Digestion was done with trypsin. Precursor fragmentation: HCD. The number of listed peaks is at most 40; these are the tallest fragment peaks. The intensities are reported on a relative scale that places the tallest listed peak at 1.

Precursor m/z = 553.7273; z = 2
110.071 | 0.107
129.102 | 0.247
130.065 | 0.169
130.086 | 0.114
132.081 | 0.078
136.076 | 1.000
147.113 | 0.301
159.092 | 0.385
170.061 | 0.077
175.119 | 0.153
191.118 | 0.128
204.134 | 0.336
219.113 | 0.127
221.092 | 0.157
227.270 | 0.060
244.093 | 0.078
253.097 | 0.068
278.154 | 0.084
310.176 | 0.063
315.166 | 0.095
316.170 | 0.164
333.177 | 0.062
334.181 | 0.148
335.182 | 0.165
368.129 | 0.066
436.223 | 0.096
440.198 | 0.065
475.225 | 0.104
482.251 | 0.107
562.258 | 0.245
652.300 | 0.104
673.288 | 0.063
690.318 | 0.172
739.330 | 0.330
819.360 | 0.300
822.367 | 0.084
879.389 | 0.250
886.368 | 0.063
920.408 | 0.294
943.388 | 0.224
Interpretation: YGM[Oxidation]SSESAMK
Assignment confidence: 99%
Alternative assignments: none found
Monoisotopic mass: 1105.4420 Da
Error: -1.8 ppm
Share of listed intensity explained: 45%
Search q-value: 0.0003
Observed mass: 1105.440 Da
Order not fixed by the main ion series: S5-E6, S7-A8
Assignments:
mz,ion
136.076,Imm-Y
739.330,y7
147.113,y1
879.389,y9-CH4SO
129.102,y1-H2O
943.388,y9
221.092,b2
130.086,y1-NH3
652.300,y6
436.223,y4
278.154,y2
822.367,y8-CH4SO
368.129,b3
886.368,y8